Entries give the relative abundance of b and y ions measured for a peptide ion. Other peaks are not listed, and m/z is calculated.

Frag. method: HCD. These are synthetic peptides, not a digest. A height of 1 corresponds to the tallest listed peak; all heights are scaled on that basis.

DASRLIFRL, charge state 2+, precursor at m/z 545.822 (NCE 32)
187.071 (0.097) b2
430.204 (0.065) b4
435.271 (0.097) y3
452.790 (0.032) y7²⁺
480.275 (0.194) b8²⁺
488.309 (1.000) y8²⁺
543.289 (0.032) b5
548.355 (0.161) y4
656.373 (0.129) b6
661.440 (0.194) y5
803.441 (0.129) b7

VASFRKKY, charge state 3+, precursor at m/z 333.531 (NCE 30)
171.113 (0.090) b2
182.081 (0.430) y1
310.176 (0.140) y2
371.224 (0.150) y5²⁺
414.740 (0.750) y6²⁺
438.271 (0.050) y3
450.259 (1.000) y7²⁺
594.372 (0.100) y4
741.441 (0.250) y5
828.473 (0.180) y6

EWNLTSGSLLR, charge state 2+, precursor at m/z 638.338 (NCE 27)
175.119 (0.070) y1
288.203 (0.040) y2
316.129 (0.180) b2
401.287 (0.040) y3
430.172 (0.200) b3
488.319 (0.050) y4
543.256 (0.070) b4
545.341 (0.250) y5
573.817 (0.010) y10²⁺
632.373 (0.620) y6
644.304 (0.020) b5
733.420 (1.000) y7
846.504 (0.280) y8
960.547 (0.500) y9

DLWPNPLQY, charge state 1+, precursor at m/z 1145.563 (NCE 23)
310.140 (0.010) y2
415.198 (0.030) b3
512.250 (0.020) b4
520.277 (0.280) y4
626.293 (0.040) b5
723.346 (0.020) b6
731.372 (1.000) y6
836.430 (0.130) b7
917.452 (0.170) y7
964.489 (0.210) b8

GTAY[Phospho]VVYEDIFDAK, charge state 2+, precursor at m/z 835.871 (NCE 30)
147.113 (0.110) y1
159.076 (0.070) b2
218.150 (0.170) y2
333.177 (0.170) y3
473.143 (0.330) b4
480.245 (0.170) y4
572.212 (0.270) b5
593.329 (0.090) y5
671.280 (0.090) b6
837.399 (0.170) y7
1000.462 (1.000) y8
1099.531 (0.600) y9
1198.599 (0.450) y10
1441.629 (0.100) y11

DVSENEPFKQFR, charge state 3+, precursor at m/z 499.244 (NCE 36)
175.119 (0.180) y1
215.103 (0.100) b2
322.187 (0.090) y2
363.208 (0.020) y5²⁺
411.735 (0.220) y6²⁺
450.246 (0.180) y3
533.277 (0.070) y8²⁺
578.341 (0.170) y4
597.799 (0.010) y9²⁺
641.315 (0.210) y10²⁺
725.409 (0.140) y5
822.462 (1.000) y6
951.505 (0.080) y7
1065.548 (0.130) y8

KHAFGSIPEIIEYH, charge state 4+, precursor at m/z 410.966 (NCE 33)
156.077 (1.000) y1
266.161 (0.040) b2
281.137 (0.040) y4²⁺
314.664 (0.030) b6²⁺
319.140 (0.280) y2
337.198 (0.030) b3
371.206 (0.070) b7²⁺
419.732 (0.030) b8²⁺
448.183 (0.160) y3
484.267 (0.040) b4
541.288 (0.020) b5
561.267 (0.170) y4
628.320 (0.130) b6
674.351 (0.040) y5
741.404 (0.170) b7
743.390 (0.020) b13²⁺
967.500 (0.040) b9

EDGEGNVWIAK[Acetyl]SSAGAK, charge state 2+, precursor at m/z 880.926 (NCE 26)
147.113 (0.030) y1
275.171 (0.060) y3
302.098 (0.030) b3
346.208 (0.050) y4
431.141 (0.040) b4
433.241 (0.060) y5
520.273 (0.200) y6
602.205 (0.060) b6
690.378 (0.170) y7
701.274 (0.150) b7
758.891 (0.040) y15²⁺
761.415 (0.570) y8
874.499 (0.470) y9
887.353 (0.070) b8
1000.437 (0.060) b9
1060.579 (1.000) y10
1071.474 (0.030) b10
1159.647 (0.190) y11
1241.580 (0.010) b11
1273.690 (0.050) y12
1330.711 (0.140) y13

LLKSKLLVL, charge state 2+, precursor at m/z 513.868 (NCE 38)
132.102 (0.950) y1
227.175 (0.580) b2
231.170 (0.570) y2
355.270 (0.310) b3
400.784 (0.200) y7²⁺
442.302 (0.460) b4
457.326 (0.550) y8²⁺
570.397 (1.000) b5
672.465 (0.230) y6
683.481 (0.640) b6
796.565 (0.380) b7
800.560 (0.490) y7
895.634 (0.110) b8

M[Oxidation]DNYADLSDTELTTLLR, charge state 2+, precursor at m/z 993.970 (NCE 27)
175.119 (0.110) y1
263.070 (0.340) b2
288.203 (0.100) y2
377.113 (0.340) b3
401.287 (0.060) y3
502.335 (0.140) y4
540.176 (0.430) b4
603.382 (0.190) y5
611.213 (0.140) b5
716.466 (0.150) y6
726.240 (0.170) b6
839.324 (0.090) b7
845.509 (0.100) y7
926.356 (0.020) b8
946.557 (0.200) y8
1041.383 (0.020) b9
1061.584 (0.300) y9
1148.616 (1.000) y10
1261.700 (0.430) y11
1271.473 (0.020) b11
1376.727 (0.610) y12
1384.557 (0.020) b12
1447.764 (0.580) y13
1610.827 (0.200) y14
1724.870 (0.050) y15

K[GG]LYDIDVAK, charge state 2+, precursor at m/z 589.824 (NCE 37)
147.113 (0.410) y1
218.150 (0.510) y2
317.218 (0.380) y3
356.229 (0.160) b2
432.245 (0.310) y4
519.293 (0.120) b3
545.329 (0.320) y5
634.320 (0.100) b4
660.356 (0.290) y6
747.404 (0.100) b5
823.420 (1.000) y7
862.430 (0.190) b6
936.504 (0.370) y8
961.499 (0.050) b7

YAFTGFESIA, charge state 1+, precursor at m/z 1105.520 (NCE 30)
235.108 (0.910) b2
382.176 (0.530) b3
483.224 (0.390) b4
540.245 (1.000) b5
687.314 (0.590) b6
816.356 (0.280) b7
903.388 (0.180) b8